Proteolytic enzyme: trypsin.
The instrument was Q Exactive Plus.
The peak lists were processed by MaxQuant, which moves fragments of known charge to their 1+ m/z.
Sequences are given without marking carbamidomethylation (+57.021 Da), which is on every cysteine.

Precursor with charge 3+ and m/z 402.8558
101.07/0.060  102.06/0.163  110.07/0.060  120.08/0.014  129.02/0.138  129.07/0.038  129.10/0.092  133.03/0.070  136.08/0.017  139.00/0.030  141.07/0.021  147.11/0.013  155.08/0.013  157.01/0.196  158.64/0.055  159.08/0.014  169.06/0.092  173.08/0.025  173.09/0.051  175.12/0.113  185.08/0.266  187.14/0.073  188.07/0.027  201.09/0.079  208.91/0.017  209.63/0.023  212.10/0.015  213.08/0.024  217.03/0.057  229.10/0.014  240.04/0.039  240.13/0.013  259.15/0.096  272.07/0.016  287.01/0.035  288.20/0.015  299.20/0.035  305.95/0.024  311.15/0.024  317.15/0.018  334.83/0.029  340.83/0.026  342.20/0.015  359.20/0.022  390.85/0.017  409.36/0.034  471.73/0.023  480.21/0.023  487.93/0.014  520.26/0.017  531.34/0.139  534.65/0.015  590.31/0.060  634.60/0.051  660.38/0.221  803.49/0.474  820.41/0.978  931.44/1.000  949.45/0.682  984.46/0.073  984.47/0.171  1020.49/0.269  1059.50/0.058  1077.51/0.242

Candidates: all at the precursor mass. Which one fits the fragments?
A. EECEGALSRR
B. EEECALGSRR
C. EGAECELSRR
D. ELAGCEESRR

Option C. Count the b and y ions that match: 4 for A, 3 for B, 8 for C and 3 for D.

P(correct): 99%
Fragment ions:
m/z 101.07: GA-CO internal
m/z 102.06: a_1
m/z 129.07: GA internal
m/z 159.08: a_2
m/z 169.06: b_2-H2O
m/z 173.09: AE-CO internal
m/z 175.12: y_1
m/z 201.09: AE internal
m/z 209.63: y_3^2
m/z 340.83: y_8^3
m/z 531.34: y_4
m/z 660.38: y_5
m/z 820.41: y_6
m/z 931.44: y_7-H2O
m/z 949.45: y_7
m/z 1020.49: y_8
m/z 1059.50: y_9-H2O
m/z 1077.51: y_9